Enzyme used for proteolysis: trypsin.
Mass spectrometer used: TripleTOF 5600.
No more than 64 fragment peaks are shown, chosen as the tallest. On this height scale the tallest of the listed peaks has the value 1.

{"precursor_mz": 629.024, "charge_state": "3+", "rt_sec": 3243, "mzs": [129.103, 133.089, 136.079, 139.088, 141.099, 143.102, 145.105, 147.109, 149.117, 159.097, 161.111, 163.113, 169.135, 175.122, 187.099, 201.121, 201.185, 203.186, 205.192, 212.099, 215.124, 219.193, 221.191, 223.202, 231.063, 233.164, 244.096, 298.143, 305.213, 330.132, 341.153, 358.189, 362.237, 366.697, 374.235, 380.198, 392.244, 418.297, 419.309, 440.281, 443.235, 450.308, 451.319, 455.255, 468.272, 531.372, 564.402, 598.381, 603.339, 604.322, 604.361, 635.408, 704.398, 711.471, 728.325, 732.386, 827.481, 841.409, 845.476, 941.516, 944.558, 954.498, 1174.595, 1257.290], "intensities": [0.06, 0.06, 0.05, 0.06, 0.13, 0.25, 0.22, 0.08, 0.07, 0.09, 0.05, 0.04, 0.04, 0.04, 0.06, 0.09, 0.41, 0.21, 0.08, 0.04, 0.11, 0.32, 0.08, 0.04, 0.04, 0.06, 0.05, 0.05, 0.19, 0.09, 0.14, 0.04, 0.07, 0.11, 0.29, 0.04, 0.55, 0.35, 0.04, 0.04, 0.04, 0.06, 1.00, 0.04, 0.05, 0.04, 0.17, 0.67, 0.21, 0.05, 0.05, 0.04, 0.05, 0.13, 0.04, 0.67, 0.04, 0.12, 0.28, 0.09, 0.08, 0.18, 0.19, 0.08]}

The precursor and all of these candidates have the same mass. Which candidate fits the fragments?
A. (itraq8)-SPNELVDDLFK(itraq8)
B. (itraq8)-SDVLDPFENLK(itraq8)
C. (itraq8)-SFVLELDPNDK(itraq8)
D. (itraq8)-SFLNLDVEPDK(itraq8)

Selected: A, (itraq8)-SPNELVDDLFK(itraq8). The matched b and y ions number 9 for A, 3 for B, 2 for C and 2 for D.

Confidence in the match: very strong
Fragment ions: [(451.32, "y1"), (598.38, "y2"), (732.39, "b4"), (392.24, "b1"), (845.48, "b5"), (603.34, "b3"), (305.21, "whole tag"), (1174.60, "b8"), (711.47, "y3"), (330.13, "VDD internal"), (941.52, "y5"), (231.06, "DD internal")]